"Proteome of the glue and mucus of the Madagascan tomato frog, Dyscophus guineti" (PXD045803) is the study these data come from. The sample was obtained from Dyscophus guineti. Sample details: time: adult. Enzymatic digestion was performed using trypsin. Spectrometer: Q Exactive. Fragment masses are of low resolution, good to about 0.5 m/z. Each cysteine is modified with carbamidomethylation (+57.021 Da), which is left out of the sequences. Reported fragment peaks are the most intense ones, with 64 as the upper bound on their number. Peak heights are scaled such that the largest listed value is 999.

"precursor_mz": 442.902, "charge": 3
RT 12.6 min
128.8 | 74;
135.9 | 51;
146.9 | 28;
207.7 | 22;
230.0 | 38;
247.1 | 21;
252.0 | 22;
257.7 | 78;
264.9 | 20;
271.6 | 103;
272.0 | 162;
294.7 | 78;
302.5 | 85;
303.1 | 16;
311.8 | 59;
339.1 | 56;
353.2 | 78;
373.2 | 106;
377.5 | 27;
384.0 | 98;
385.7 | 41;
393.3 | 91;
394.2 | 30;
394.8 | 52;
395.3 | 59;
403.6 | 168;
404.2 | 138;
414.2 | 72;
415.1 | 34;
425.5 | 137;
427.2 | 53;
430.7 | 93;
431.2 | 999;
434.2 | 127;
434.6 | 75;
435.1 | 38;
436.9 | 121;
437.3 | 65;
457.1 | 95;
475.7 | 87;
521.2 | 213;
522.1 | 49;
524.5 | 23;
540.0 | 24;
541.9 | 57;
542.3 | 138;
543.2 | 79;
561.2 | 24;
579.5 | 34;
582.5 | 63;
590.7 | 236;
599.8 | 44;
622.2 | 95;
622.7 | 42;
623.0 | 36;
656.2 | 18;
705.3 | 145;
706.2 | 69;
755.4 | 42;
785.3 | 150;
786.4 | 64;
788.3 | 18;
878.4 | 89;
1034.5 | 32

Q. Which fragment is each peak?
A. 434.2 is y4; 521.2 is y5 +S; 622.2 is y6 +T; 311.8 is y6^2+; 785.3 is y7 +Y; 393.3 is y7^2+; 457.1 is y8^2+ +Q; 599.8 is y11^2+ +TAI; 230.0 is b2 +KT; 414.2 is b4 +AI; 207.7 is b4^2+; 542.3 is b5 +Q; 272.0 is b5^2+; 705.3 is b6 +Y; 353.2 is b6^2+; 403.6 is b7^2+ +T; 475.7 is b9^2+ +SG; 788.3 is b7-18; 1034.5 is b10-17; 590.7 is b11^2+ or y11-18^2+; 436.9 is prec-18^3+; 522.1 is y5 M+1; 706.2 is b6 M+1; 786.4 is y7 M+1

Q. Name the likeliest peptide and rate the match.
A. KTAIQYTSGTEK 0.99

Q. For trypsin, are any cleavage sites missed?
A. 1, on the C-terminal side of K1.

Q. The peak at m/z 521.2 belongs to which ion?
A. The peak at m/z 521.2 comes from y5, that is, the last 5 residues (SGTEK), charge 1+.

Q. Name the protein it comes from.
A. PRIT domain-containing protein (A0AAU7BBB6), residues 333 to 344.

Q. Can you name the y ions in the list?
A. y4, y5, y6, y7, y8 and y11.